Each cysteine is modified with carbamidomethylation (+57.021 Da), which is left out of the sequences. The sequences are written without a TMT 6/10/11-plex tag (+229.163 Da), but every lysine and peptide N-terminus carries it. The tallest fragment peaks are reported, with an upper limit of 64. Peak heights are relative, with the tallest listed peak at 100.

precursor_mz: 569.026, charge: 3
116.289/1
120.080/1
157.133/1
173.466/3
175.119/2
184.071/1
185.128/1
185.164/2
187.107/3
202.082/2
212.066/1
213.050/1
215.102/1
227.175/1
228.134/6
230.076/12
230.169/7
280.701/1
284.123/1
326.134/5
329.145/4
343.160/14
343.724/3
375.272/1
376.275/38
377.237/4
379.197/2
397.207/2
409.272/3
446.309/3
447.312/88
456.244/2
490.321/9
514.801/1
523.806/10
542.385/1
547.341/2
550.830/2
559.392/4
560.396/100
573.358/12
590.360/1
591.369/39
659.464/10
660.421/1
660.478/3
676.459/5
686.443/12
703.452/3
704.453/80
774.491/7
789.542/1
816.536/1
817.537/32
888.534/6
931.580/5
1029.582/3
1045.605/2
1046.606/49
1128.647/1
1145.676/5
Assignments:
* 376.275 = y1+
* 447.312 = y2+
* 560.396 = y3+
* 280.701 = y3++
* 659.464 = y4+
* 774.491 = y5+
* 888.534 = y6+
* 377.237 = b1+
* 490.321 = b2+
* 591.369 = b3+
* 704.453 = b4+
* 817.537 = b5+
* 931.580 = b6+
* 1046.606 = b7+
* 1145.676 = b8+
* 542.385 = y3-H2O+
* 573.358 = b3-H2O+
* 686.443 = b4-H2O+
* 1029.582 = b7-NH3+
* 1128.647 = b8-NH3+
* 676.459 = a4+
* 789.542 = a5+
* 157.133 = int LA-CO
* 185.128 = int LA
* 187.107 = int DV-CO
* 202.082 = int ND-CO
* 215.102 = int DV
* 227.175 = int IL
* 228.134 = int LN
* 230.076 = int ND
* 329.145 = int NDV
* 343.160 = int LND
* 456.244 = int ILND
* 120.080 = imm. F
* 230.169 = intact tag
Proposed peptide: FLTILNDVLAK
Match confidence: 0.99
Mods: only the fixed ones; Monoisotopic mass: 1704.0591 Da; Intensity explained: 90%; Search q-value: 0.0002; Source protein: Uncharacterized protein (CTHT_0051150, G0SDB2); Protein positions: 80-90; Order not shown by the fragments: none

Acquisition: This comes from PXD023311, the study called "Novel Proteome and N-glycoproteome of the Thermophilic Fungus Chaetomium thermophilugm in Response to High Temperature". Derived from Thermochaetoides thermophila. Sample details: strain: CGMCC 3.17990; material: mycelium; medium: CCM medium; time: 3 days growth; temperature: 30, 50 and 55 °C mixed in one TMT set; fraction: 14. enzyme=trypsin. MS instrument: Q Exactive Plus | fragmentation: HCD.